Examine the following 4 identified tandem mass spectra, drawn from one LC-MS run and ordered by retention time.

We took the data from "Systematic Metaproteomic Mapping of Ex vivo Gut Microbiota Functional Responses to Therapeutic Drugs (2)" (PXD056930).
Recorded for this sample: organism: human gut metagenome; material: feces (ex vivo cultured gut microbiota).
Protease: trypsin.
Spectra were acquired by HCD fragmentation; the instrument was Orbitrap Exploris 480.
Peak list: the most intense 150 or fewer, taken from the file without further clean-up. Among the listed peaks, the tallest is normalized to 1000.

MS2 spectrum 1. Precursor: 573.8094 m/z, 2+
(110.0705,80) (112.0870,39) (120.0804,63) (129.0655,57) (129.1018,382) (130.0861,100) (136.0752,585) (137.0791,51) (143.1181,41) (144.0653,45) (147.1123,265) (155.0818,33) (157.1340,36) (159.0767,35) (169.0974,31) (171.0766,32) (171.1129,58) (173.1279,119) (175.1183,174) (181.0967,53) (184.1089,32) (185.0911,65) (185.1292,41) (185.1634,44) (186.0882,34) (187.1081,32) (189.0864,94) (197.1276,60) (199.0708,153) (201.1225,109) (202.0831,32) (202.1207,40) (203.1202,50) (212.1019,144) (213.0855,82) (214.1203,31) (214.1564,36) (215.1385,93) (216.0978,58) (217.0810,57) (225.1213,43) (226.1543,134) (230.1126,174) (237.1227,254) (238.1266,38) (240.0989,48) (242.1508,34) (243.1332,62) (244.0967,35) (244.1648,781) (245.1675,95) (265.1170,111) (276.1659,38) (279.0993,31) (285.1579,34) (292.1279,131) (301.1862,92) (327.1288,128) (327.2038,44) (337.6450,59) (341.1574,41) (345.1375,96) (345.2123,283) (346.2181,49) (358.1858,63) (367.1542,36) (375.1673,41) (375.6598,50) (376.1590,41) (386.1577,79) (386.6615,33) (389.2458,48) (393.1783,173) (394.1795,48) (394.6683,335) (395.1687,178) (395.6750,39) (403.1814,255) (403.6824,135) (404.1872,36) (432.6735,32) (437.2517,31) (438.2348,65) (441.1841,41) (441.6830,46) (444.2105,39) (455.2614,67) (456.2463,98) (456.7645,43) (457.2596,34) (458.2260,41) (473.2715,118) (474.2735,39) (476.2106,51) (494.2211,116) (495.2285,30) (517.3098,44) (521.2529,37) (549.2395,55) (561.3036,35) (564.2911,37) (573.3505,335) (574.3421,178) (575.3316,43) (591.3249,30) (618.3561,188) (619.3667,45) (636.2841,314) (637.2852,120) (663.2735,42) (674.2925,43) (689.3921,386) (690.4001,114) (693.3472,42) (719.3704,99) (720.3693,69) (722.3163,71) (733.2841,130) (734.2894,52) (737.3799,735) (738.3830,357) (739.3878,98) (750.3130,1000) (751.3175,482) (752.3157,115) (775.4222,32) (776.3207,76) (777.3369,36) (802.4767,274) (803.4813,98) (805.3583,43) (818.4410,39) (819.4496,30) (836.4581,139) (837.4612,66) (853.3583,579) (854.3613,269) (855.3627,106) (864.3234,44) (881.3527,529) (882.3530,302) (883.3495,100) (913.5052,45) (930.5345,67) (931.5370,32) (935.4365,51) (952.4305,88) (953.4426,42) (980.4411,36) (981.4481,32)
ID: DTQLATQLTR
Confidence: 90%
Competing matches: nothing close
Intensity explained: 13%
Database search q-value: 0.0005
Neutral mass: 1145.604 Da
Peaks accounted for: 175.12 y1+ | 276.17 y2+ | 389.25 y3+ | 517.31 y4+ | 618.36 y5+ | 689.39 y6+ | 802.48 y7+ | 930.53 y8+ | 217.08 b2+ | 345.14 b3+ | 458.23 b4+ | 913.51 y8-NH3+ | 456.76 y8-H2O++ | 457.26 y8-NH3++ | 199.07 b2-H2O+ | 327.13 b3-H2O+ | 189.09 a2+ | 112.09 Imm-R-NH3 | 690.40 y6+ M+1 | 803.48 y7+ M+1 | 931.54 y8+ M+1

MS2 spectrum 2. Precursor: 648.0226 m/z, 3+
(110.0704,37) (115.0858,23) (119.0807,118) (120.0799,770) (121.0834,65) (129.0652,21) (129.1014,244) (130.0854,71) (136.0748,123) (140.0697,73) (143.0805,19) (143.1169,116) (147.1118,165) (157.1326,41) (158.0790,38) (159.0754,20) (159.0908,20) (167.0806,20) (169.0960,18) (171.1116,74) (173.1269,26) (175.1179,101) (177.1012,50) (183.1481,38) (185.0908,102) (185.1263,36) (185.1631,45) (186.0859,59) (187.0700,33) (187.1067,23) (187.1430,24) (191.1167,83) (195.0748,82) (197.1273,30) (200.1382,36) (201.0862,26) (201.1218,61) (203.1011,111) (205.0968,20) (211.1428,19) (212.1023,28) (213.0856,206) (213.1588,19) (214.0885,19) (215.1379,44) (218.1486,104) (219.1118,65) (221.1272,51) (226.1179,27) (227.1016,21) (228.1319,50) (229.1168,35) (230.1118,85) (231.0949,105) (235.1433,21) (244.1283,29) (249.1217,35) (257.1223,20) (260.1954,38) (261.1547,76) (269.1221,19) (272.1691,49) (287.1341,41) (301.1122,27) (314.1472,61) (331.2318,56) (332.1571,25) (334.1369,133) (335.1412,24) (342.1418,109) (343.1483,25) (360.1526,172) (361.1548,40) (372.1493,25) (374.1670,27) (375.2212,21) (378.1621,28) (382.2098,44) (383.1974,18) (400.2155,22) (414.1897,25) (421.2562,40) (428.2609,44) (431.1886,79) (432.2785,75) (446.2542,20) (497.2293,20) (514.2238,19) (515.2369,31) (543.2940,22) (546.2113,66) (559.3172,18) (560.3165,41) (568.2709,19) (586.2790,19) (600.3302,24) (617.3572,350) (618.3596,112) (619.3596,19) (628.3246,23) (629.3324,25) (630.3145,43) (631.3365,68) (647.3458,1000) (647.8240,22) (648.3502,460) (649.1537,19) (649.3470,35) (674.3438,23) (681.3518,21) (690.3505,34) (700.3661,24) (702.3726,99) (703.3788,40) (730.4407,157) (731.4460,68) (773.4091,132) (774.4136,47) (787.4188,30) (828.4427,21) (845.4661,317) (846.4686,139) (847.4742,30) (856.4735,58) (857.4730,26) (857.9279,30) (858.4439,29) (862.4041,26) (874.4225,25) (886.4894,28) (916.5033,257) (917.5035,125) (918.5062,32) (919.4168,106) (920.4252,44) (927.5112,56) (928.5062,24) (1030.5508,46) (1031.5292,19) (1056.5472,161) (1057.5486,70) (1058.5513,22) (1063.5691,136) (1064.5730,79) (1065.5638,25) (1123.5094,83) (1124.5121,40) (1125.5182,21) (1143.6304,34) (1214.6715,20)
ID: KIVVETADAEIAAANADIK
Confidence: 90%
Competing matches: nothing close
Intensity explained: 13%
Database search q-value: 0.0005
Neutral mass: 1941.046 Da
Peaks accounted for: 147.11 y1+ | 260.20 y2+ | 375.22 y3+ | 446.25 y4+ | 631.34 y6+ | 702.37 y7+ | 773.41 y8+ | 886.49 y9+ | 856.47 b8+ | 927.51 b9+ | 1056.55 b10+ | 129.10 y1-H2O+ | 130.09 y1-NH3+ | 703.38 y7+ M+1 | 774.41 y8+ M+1 | 857.47 b8+ M+1 | 928.51 b9+ M+1 | 1057.55 b10+ M+1 | 1058.55 b10+ M+2
Likely co-fragmented peptide: ETFADIGQTLAK (2+), giving 218.15 y2+ | 231.09 b2+ | 331.23 y3+ | 378.16 b3+ | 432.28 y4+ | 617.36 y6+ | 730.44 y7+ | 845.47 y8+ | 916.50 y9+ | 1063.57 y10+

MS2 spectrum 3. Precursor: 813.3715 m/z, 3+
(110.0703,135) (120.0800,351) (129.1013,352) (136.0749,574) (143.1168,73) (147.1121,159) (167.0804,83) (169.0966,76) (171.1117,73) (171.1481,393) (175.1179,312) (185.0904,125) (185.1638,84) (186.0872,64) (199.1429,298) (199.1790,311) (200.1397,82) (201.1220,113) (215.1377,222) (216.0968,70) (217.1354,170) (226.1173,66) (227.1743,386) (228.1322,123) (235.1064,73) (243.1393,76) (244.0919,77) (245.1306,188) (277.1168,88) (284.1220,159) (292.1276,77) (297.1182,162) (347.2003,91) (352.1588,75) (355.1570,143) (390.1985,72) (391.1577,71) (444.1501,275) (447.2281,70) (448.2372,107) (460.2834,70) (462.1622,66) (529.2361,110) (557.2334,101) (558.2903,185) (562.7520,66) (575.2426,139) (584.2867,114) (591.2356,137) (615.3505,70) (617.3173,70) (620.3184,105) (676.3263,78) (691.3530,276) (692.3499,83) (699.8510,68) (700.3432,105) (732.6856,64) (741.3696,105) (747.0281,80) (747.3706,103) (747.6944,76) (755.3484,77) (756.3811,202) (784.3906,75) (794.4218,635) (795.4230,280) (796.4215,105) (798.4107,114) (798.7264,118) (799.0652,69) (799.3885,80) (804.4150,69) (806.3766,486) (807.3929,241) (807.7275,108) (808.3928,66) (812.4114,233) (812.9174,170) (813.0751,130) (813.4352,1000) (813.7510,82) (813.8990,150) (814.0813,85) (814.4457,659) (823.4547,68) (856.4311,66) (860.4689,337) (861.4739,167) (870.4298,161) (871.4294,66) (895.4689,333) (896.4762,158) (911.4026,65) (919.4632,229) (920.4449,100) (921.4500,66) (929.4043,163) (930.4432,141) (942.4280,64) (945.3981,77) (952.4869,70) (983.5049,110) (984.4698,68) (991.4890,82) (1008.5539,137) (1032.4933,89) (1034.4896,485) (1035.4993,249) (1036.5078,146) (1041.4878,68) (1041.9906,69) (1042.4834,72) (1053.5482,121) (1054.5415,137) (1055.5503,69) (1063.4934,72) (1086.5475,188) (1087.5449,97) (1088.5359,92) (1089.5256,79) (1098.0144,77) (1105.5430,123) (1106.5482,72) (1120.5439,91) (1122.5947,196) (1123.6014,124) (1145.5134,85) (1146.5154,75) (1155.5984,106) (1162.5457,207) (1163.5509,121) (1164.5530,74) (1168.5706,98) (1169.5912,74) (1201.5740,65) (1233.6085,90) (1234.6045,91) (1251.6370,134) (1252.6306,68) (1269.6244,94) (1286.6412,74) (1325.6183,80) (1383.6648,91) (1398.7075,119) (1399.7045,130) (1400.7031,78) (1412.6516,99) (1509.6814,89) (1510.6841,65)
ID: EQGM(+15.99)IPADAPSYQDIDAC(+57.02)LTAR
Confidence: 99%
Competing matches: nothing close
Intensity explained: 25%
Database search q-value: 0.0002
Neutral mass: 2437.093 Da
Peaks accounted for: 175.12 y1+ | 347.20 y3+ | 460.28 y4+ | 620.32 y5+ | 691.35 y6+ | 806.38 y7+ | 919.46 y8+ | 1034.49 y9+ | 1162.55 y10+ | 1325.62 y11+ | 1412.65 y12+ | 1509.68 y13+ | 755.35 y13++ | 462.16 b4+ | 575.24 b5+ | 929.40 b9+ | 1145.51 y10-NH3+ | 297.12 b3-H2O+ | 444.15 b4-H2O+ | 557.23 b5-H2O+ | 911.40 b9-H2O+ | 284.12 int(PAD) | 355.16 int(PADA) | 591.24 int(PSYQD) | 136.07 Imm-Y | 692.35 y6+ M+1 | 1035.50 y9+ M+1 | 1036.51 y9+ M+2 | 1146.52 y10-NH3+ M+1 | 1163.55 y10+ M+1 | 1164.55 y10+ M+2 | 1510.68 y13+ M+1

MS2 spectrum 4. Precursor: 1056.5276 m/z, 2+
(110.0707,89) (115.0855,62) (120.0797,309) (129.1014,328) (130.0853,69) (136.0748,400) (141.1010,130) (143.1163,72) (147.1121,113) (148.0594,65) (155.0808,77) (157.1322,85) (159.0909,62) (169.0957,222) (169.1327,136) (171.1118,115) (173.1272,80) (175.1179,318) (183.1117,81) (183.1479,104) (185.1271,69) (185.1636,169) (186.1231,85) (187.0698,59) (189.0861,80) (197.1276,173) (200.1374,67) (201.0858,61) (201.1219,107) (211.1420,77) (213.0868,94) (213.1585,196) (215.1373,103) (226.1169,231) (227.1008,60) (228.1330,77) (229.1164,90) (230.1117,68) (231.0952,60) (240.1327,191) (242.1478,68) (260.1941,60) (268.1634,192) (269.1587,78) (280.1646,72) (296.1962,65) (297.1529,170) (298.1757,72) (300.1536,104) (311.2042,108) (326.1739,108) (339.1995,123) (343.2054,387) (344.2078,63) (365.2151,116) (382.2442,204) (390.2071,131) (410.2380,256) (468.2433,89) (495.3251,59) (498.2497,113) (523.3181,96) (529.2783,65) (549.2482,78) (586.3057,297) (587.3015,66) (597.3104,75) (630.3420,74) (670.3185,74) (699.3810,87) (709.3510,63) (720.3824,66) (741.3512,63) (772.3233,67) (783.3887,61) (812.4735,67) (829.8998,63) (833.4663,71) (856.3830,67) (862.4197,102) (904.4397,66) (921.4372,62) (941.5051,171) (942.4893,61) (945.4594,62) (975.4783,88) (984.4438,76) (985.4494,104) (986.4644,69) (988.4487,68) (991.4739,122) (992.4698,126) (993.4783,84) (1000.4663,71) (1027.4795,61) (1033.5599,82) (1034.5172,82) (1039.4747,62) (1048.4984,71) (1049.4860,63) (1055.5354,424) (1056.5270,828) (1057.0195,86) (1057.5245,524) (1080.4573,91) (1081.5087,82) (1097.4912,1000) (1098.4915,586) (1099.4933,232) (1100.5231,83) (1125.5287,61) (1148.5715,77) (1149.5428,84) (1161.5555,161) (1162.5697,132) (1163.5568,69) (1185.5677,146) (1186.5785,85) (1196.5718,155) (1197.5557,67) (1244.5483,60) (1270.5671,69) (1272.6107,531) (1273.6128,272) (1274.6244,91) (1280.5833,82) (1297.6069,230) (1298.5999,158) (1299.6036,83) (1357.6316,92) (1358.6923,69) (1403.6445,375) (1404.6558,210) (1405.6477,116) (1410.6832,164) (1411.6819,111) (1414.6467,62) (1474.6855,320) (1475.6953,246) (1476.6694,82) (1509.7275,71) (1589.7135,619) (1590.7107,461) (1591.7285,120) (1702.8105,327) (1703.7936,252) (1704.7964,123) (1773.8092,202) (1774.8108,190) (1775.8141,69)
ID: LGPAALDAMSEDELIGWPAR
Confidence: 99%
Competing matches: nothing close
Intensity explained: 37%
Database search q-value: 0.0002
Neutral mass: 2111.041 Da
Peaks accounted for: 175.12 y1+ | 343.21 y3+ | 529.28 y4+ | 586.31 y5+ | 699.38 y6+ | 812.47 y7+ | 941.51 y8+ | 1185.57 y10+ | 1272.61 y11+ | 1403.64 y12+ | 1474.69 y13+ | 1589.71 y14+ | 1702.81 y15+ | 1773.81 y16+ | 171.11 b2+ | 268.16 b3+ | 339.20 b4+ | 410.24 b5+ | 523.32 b6+ | 326.17 y3-NH3+ | 991.47 y19-NH3++ | 143.12 a2+ | 311.20 a4+ | 382.24 a5+ | 495.33 a6+ | 226.12 int(GPA) | 240.13 int(PAA) | 297.15 int(GPAA) | 300.15 int(ALD) | 468.24 int(PAALD) | 159.09 Imm-W | 344.21 y3+ M+1 | 1186.58 y10+ M+1 | 1273.61 y11+ M+1 | 1274.62 y11+ M+2 | 1404.66 y12+ M+1 | 1405.65 y12+ M+2 | 1475.70 y13+ M+1 | 1590.71 y14+ M+1 | 1774.81 y16+ M+1 | 1775.81 y16+ M+2
Likely co-fragmented peptide: LKADAEAYLGEPVTEAVITVPAYFNDSQR (3+), giving 390.21 y3+ | 862.42 b8+ | 1097.49 y9+ | 1297.61 y11+ | 1410.68 y12+